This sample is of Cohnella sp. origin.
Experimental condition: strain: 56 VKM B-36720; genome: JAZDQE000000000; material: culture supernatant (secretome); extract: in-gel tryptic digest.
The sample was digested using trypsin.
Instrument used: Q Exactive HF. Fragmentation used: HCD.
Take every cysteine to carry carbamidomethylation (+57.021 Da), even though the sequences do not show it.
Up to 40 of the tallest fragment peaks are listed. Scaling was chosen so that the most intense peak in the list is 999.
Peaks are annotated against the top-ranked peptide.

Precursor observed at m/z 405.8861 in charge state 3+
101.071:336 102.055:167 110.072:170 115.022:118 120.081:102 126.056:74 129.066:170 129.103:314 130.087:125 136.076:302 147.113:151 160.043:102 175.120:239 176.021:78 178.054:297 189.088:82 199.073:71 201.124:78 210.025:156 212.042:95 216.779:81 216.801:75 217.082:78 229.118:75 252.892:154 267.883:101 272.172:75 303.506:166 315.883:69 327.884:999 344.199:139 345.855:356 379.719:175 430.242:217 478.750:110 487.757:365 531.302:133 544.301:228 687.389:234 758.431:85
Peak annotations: 101.07 (a2), 129.07 (b2), 129.10 (y1-18), 130.09 (y1-17), 147.11 (y1), 344.20 (y6(2+)), 379.72 (y7(2+)), 430.24 (y8(2+)), 478.75 (y9-18(2+)), 487.76 (y9(2+)), 531.30 (y4), 544.30 (y10(2+)), 687.39 (y6), 758.43 (y7)
Proposed peptide: GALDTAGVNNRK
Match confidence: 0.99
Chemical formula: C49H86N18O18
Theoretical neutral mass: 1214.6367 Da
Error: -0.2 ppm
Residues the ladder does not order: G1-A2, G7-V8, N9-R11